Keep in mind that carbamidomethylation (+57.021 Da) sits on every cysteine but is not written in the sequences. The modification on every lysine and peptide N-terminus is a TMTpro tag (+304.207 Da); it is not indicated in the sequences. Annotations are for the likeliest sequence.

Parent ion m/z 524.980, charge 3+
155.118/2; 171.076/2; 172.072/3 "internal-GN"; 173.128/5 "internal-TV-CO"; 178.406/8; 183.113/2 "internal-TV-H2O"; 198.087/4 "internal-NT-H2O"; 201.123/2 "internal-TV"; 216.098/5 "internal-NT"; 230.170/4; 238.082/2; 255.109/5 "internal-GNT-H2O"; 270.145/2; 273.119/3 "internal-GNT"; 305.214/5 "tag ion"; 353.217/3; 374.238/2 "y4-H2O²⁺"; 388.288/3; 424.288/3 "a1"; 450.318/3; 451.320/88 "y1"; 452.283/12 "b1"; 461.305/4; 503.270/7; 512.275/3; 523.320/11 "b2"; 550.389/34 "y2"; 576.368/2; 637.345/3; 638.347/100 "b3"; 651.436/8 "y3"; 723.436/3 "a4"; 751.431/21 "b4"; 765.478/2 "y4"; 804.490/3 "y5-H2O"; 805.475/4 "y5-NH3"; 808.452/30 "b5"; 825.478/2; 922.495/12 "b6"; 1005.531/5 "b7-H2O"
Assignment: FADIGNTVK
Probability: 99%
PTMs: only the fixed ones | Calculated monoisotopic mass: 1571.9168 Da | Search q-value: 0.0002 | Source protein: Uridine 5'-monophosphate synthase (UMPS, P11172) | Protein positions: 315-323 | Organism: Homo sapiens | Order not shown by the fragments: none

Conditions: The sample under study is from Homo sapiens. Conditions of this sample: strain: HCT116; material: cell lysate; extract: soluble fraction after 48-58 °C heat gradient; multiplexed treatments: water control, O-acetyl-ADP-ribose, ADP-ribose, nicotinamide, NAD, AMP (1 mM each). The proteins were cleaved with trypsin. The mass spectrometer used was Orbitrap Fusion Lumos, with HCD as the fragmentation method.